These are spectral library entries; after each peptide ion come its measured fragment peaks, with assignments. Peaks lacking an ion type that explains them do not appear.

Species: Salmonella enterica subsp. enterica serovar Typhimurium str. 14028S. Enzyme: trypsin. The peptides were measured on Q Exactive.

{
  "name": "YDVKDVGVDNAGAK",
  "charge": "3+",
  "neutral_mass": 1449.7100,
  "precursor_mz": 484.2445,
  "ms2": {"129.102": [566, "y1-H2O"], "130.086": [73, "y1-NH3"], "136.076": [1000, "imm(Y)"], "147.113": [134, "y1"], "187.108": [99, "int(DV-CO)"], "201.124": [32, "y2-NH3"], "215.104": [44, "int(DV)"], "218.150": [66, "y2"], "251.102": [130, "a2"], "275.172": [191, "y3"], "279.097": [198, "b2"], "343.198": [75, "int(DVK)"], "346.210": [211, "y4"], "358.135": [41, "int(DNAG)"], "371.191": [89, "int(DVGV)"], "400.219": [129, "int(KDVG)"], "443.220": [40, "y5-NH3"], "460.252": [223, "y5"], "575.278": [974, "y6"], "603.273": [71, "b5-H2O"], "621.288": [112, "b5"], "644.333": [77, "y13 2+"], "674.344": [150, "y7"], "731.367": [595, "y8"], "777.376": [380, "b7"], "830.437": [126, "y9"], "927.443": [59, "y10-H2O"], "945.471": [245, "y10"], "1073.555": [356, "y11"], "1172.622": [182, "y12"]}
}
ID confidence: near certain, 99%

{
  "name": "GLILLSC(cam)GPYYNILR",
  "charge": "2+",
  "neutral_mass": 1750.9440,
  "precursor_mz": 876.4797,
  "ms2": {"171.114": [87, "b2"], "284.198": [382, "b3"], "397.281": [203, "b4"], "938.515": [174, "y7"], "995.537": [294, "y8"], "1155.576": [167, "y9"], "1242.606": [1000, "y10"], "1355.675": [714, "y11"]}
}
ID confidence: near certain, 99%

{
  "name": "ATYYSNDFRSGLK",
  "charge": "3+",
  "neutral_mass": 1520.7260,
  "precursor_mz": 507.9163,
  "ms2": {"129.102": [67, "y1-H2O"], "130.086": [54, "y1-NH3"], "136.076": [658, "imm(Y)"], "145.097": [173, "a2"], "147.113": [92, "y1"], "155.082": [16, "b2-H2O"], "173.092": [98, "b2"], "202.084": [18, "int(SN)"], "223.108": [35, "int(YS-CO)"], "237.124": [146, "int(TY-CO)"], "247.108": [21, "int(TY-H2O)"], "251.101": [24, "int(YS)"], "265.118": [23, "int(TY)"], "299.139": [263, "int(YY-CO)"], "318.144": [46, "b3-H2O"], "327.135": [43, "int(YY)"], "404.250": [21, "y4"], "480.172": [13, "int(YSND)"], "560.353": [17, "y5"], "689.411": [17, "y6-H2O"], "707.421": [241, "y6"], "822.447": [84, "y7"], "919.460": [13, "y8-NH3"], "936.487": [230, "y8"], "1006.496": [75, "y9-NH3"], "1023.523": [1000, "y9"], "1168.566": [69, "y10-H2O"], "1186.580": [986, "y10"], "1331.629": [78, "y11-H2O"], "1349.647": [495, "y11"], "1450.691": [80, "y12"]}
}
ID confidence: near certain, 99%

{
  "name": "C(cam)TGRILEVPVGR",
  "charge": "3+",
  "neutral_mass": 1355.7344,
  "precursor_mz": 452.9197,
  "ms2": {"102.055": [38, "imm(E)"], "133.043": [49, "a1"], "175.120": [52, "y1"], "232.139": [45, "y2"], "331.207": [74, "y3"], "351.191": [42, "b6 2+"], "411.235": [54, "y4-NH3"], "415.713": [102, "b7 2+"], "428.262": [1000, "y4"], "446.915": [53, "p-H2O 3+"], "598.861": [129, "y11 2+"], "656.371": [76, "y6"], "813.386": [68, "b7-NH3"], "830.420": [521, "b7"], "929.489": [73, "b8"], "1095.666": [215, "y10"]}
}
ID confidence: near certain, 99%